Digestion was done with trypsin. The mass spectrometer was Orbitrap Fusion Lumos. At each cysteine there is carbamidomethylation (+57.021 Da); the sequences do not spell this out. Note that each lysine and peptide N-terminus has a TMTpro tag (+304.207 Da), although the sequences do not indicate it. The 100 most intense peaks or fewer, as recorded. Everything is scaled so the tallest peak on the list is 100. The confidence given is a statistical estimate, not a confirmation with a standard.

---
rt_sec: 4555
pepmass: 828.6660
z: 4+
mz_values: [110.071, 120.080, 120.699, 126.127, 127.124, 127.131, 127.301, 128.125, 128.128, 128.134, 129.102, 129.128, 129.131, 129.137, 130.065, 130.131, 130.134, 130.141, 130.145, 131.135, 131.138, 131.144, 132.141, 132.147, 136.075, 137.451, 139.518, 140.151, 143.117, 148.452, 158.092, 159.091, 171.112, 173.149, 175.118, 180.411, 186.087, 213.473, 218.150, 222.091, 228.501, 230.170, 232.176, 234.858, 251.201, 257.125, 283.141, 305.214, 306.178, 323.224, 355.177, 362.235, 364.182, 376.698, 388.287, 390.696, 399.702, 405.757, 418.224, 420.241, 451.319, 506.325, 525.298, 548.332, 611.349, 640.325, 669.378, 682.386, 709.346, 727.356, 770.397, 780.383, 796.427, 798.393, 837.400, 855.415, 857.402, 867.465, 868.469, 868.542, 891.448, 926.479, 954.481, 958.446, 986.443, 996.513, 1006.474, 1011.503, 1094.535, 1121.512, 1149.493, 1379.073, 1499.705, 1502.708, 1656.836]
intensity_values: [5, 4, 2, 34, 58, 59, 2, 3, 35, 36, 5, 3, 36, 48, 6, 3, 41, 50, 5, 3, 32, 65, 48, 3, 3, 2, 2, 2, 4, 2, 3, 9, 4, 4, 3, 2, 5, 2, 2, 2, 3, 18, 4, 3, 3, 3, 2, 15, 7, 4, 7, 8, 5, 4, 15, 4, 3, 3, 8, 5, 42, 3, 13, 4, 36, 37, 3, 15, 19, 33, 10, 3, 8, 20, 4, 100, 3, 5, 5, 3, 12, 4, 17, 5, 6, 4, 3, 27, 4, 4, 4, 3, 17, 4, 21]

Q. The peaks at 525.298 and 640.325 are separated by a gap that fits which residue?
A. The difference is 115.027, which corresponds to aspartate (D), residue mass 115.027.

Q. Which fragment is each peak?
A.
451.319  y(1)
611.349  y(2)
306.178  y(2)++
682.386  y(3)
796.427  y(4)
867.465  y(5)
996.513  y(6)
1094.535  y(14)++
891.448  y(20)+++
362.235  b(1)
525.298  b(2)
640.325  b(3)
727.356  b(4)
798.393  b(5)
855.415  b(6)
954.481  b(7)
1011.503  b(8)
709.346  b(4)-H2O
780.383  b(5)-H2O
837.400  b(6)-H2O
770.397  a(5)
143.117  GL-CO internal
158.092  AN-CO internal
171.112  GL internal
186.087  AN internal
257.125  ANA internal
548.332  DK internal
136.075  imm(Y)
159.091  imm(W)
305.214  cleaved tag
126.127  reporter ion
127.124  reporter ion
127.131  reporter ion
128.125  reporter ion
128.128  reporter ion
128.134  reporter ion
129.128  reporter ion
129.131  reporter ion
129.137  reporter ion
130.131  reporter ion
130.134  reporter ion
130.141  reporter ion
130.145  reporter ion
131.135  reporter ion
131.138  reporter ion
131.144  reporter ion
132.141  reporter ion
132.147  reporter ion
868.469  y(5) isotope

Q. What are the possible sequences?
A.
1. GYDSAGVGLDGGNDKDWEANACK | 0.99